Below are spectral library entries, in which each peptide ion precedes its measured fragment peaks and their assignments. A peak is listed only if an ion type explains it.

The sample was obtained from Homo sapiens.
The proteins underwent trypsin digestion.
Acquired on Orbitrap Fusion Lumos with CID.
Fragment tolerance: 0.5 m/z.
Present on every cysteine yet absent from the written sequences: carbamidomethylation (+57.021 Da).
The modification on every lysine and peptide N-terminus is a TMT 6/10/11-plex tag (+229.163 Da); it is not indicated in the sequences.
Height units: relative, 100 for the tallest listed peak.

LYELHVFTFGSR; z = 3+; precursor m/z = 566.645
m/z 319.2 (I=2.9) "y3"
m/z 443.4 (I=100.0) "b5(2+)"
m/z 466.4 (I=8.2) "y4"
m/z 467.5 (I=1.5) "y4 13C"
m/z 475.9 (I=13.5) "y8(2+)"
m/z 492.9 (I=40.9) "b6(2+)"
m/z 523.4 (I=4.7) "y9-H2O(2+)"
m/z 532.4 (I=30.0) "y9(2+)"
m/z 550.4 (I=5.1) "y5-NH3"
m/z 560.7 (I=6.1) "parent-H2O(3+)"
m/z 607.9 (I=9.0) "b8-H2O(2+)"
m/z 617.0 (I=3.7) "b8(2+)"
m/z 635.4 (I=33.7) "b3"
m/z 636.5 (I=2.3) "b3 13C"
m/z 714.4 (I=70.8) "y6"
m/z 715.4 (I=7.4) "y6 13C"
m/z 748.5 (I=50.2) "b4"
m/z 749.5 (I=7.4) "b4 13C"
m/z 813.5 (I=39.9) "y7"
m/z 814.5 (I=5.0) "y7 13C"
m/z 885.6 (I=4.5) "b5"
m/z 950.6 (I=1.7) "y8"
Match confidence: 99%